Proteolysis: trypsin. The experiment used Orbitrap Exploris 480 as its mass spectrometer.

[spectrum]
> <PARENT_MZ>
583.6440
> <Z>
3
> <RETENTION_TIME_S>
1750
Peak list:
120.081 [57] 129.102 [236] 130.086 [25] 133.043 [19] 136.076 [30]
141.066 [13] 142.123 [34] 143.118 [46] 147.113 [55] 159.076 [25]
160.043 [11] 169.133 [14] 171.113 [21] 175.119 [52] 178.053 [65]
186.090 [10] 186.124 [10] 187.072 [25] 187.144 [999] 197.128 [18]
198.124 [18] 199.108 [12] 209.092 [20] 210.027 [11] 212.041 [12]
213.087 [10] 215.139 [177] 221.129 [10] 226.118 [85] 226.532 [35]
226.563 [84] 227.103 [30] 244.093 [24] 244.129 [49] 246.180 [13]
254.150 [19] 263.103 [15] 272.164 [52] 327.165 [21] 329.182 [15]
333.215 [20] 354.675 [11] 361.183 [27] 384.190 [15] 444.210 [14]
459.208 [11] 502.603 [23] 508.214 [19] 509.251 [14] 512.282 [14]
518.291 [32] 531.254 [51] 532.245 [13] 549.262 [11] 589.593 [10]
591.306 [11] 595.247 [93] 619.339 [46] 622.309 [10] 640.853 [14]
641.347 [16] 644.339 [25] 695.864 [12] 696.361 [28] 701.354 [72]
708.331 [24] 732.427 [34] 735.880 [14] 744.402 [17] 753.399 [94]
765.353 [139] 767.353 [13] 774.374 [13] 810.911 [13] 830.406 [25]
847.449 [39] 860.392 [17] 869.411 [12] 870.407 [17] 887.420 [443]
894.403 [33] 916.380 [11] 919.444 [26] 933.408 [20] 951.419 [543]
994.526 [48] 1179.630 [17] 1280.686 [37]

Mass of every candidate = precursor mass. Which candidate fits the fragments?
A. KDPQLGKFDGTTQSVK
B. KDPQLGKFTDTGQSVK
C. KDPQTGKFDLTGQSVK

C fits best.

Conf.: firm
Annotation: 147.113 (y1), 246.180 (y2), 333.215 (y3), 518.291 (y5), 619.339 (y6), 732.427 (y7), 847.449 (y8), 994.526 (y9), 1179.630 (y11), 1280.686 (y12), 640.853 (y12 2+), 753.399 (y14 2+), 502.603 (y14 3+), 810.911 (y15 2+), 244.129 (b2), 509.251 (b9 2+), 129.102 (y1-H2O), 130.086 (y1-NH3), 695.864 (y13-H2O 2+), 696.361 (y13-NH3 2+), 744.402 (y14-H2O 2+), 226.118 (b2-H2O), 227.103 (b2-NH3), 120.081 (F immonium)
Probable co-eluting peptide: TIGEGLSM(ox)GER, charge 2, m/z 583.28; its peaks: 175.119 (y1), 215.139 (b2), 361.183 (y3), 508.214 (y4), 595.247 (y5), 708.331 (y6), 765.353 (y7), 951.419 (y9)